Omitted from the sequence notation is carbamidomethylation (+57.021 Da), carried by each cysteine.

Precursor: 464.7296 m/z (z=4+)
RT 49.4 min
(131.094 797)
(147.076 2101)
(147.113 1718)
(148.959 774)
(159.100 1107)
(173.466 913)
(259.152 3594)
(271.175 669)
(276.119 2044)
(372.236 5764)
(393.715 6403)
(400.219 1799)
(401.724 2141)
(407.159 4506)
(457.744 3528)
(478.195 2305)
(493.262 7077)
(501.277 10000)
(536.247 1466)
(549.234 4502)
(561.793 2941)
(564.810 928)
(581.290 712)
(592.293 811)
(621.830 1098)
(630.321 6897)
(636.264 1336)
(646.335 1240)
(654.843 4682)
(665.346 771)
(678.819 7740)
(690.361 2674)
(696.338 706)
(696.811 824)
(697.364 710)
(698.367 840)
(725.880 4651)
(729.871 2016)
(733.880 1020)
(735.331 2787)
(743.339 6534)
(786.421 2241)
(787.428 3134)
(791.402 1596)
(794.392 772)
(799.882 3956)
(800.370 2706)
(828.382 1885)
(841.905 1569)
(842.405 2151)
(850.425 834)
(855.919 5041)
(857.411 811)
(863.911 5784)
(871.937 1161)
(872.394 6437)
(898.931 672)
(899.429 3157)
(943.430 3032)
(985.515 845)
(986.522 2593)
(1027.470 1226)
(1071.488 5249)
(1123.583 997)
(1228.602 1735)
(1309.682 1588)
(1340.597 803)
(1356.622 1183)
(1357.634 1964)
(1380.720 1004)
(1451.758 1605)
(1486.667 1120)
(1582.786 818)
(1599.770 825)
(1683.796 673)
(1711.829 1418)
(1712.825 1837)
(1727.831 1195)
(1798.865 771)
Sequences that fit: {"EEMAASVHAQREELQK": "very high, 99%"}
Modified residues: none
Molecular formula: C76H126N24O28S
Theoretical neutral mass: 1854.8894 Da
Intensity explained: 75%
Bonds covered: 15 of 15
Protein match: Junction-mediating and -regulatory protein (Jmy, Q9QXM1)
Organism: Mus musculus
Fragment ions:
131.09,z1
147.08,c1
147.11,y1
259.15,z2
276.12,c2
372.24,z3
393.72,z6 2+
407.16,c3
457.74,z7 2+
478.20,c4
493.26,z8 2+
501.28,z4
536.25,c10 2+
549.23,c5
561.79,z9 2+
630.32,z5
636.26,c6
646.34,y5
654.84,z11 2+
678.82,c12 2+
690.36,z12 2+
725.88,z13 2+
735.33,c7
743.34,c13 2+
786.42,z6
787.43,z6+H
791.40,z14 2+
799.88,c14 2+
855.92,z15 2+
863.91,c15 2+
872.39,c8
943.43,c9
985.52,z8
986.52,z8+H
1071.49,c10
1123.58,z9+H
1309.68,z11+H
1356.62,c12
1380.72,z12+H
1451.76,z13+H

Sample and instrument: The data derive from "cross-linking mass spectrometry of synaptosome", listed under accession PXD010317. The sample originates from Mus musculus. Recorded for this sample: run type: fraction series; strain: C57BL/6; material: hippocampus; extract: synaptosome fraction; treatment: DSSO cross-linking; fraction: SCX fraction 18. Protease used: trypsin. These are ETD spectra acquired on LTQ Orbitrap Elite.